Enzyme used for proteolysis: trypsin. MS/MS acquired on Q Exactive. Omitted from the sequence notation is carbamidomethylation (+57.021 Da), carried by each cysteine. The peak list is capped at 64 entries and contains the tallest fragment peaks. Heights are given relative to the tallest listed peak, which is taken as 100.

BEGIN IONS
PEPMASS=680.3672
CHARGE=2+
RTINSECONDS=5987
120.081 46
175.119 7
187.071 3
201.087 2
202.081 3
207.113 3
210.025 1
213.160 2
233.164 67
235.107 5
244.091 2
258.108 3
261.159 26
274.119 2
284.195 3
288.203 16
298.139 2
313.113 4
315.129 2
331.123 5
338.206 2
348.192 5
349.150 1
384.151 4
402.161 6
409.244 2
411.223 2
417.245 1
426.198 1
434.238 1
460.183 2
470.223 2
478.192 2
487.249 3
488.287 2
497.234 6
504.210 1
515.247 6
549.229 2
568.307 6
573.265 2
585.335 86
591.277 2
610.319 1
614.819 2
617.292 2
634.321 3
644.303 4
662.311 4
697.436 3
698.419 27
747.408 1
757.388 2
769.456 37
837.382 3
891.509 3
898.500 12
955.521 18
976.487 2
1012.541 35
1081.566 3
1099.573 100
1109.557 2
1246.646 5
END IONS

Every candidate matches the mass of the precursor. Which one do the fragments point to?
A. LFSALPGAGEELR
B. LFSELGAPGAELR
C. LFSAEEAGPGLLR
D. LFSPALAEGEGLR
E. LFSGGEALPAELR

(E)
Matched b and y fragment ions: 8 for A, 9 for B, 7 for C, 7 for D and 16 for E.

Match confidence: 0.99
Fragment assignments:
- 120.08: immonium F
- 175.12: y1
- 187.07: int GE
- 201.09: int EA
- 202.08: int SGG
- 207.11: int FS-CO
- 233.16: a2
- 235.11: int FS
- 244.09: int GGE
- 258.11: int GEA
- 261.16: b2
- 288.20: y2
- 298.14: int PAE
- 315.13: int GGEA
- 331.12: int SGGE
- 348.19: b3
- 349.15: int FSGG
- 411.22: int EALP
- 417.25: y3
- 488.29: y4
- 568.31: y5-NH3
- 573.27: b6-H2O
- 585.34: y5
- 591.28: b6
- 614.82: y12-H2O++
- 634.32: a7
- 644.30: b7-H2O
- 662.31: b7
- 698.42: y6
- 757.39: b8-H2O
- 769.46: y7
- 898.50: y8
- 955.52: y9
- 1012.54: y10
- 1081.57: y11-H2O
- 1099.57: y11
- 1246.65: y12